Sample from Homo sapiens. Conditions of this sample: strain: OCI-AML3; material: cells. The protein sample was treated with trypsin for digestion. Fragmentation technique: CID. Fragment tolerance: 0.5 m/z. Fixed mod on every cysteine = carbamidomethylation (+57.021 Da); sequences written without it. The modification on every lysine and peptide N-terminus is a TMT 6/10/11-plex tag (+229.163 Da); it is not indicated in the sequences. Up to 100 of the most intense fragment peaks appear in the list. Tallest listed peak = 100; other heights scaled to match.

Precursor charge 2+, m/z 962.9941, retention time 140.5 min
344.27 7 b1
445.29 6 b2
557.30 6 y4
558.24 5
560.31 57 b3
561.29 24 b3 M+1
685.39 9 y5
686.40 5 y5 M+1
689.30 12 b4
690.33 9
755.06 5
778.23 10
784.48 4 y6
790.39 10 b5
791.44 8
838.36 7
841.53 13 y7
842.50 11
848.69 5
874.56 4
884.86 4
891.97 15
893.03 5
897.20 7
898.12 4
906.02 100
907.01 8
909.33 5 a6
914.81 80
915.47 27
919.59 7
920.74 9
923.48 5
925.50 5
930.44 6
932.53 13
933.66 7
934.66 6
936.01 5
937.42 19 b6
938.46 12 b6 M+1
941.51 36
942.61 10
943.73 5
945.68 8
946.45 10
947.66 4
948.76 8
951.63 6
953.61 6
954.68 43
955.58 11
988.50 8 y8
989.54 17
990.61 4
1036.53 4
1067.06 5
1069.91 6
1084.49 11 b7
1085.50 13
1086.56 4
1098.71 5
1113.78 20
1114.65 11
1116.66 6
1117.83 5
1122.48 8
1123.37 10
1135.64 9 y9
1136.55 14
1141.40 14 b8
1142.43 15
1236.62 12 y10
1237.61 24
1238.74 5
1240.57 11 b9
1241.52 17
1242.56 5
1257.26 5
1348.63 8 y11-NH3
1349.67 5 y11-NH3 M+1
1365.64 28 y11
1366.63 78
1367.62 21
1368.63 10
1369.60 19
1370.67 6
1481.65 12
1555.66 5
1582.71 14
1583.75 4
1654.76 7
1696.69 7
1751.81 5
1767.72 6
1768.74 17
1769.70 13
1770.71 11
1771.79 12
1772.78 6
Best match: NTDETFFGVQWVRP (99%)
Mods: only the fixed ones; Formula: C86[13C]4H130N21[15N]O25; Theoretical neutral mass: 1923.9682 Da; Precursor error: +2.8 ppm; Bonds covered: 10 of 13; Protein match: CD70 antigen (CD70, P32970); Location: 180-193; Stretches of unproven order: W11-P14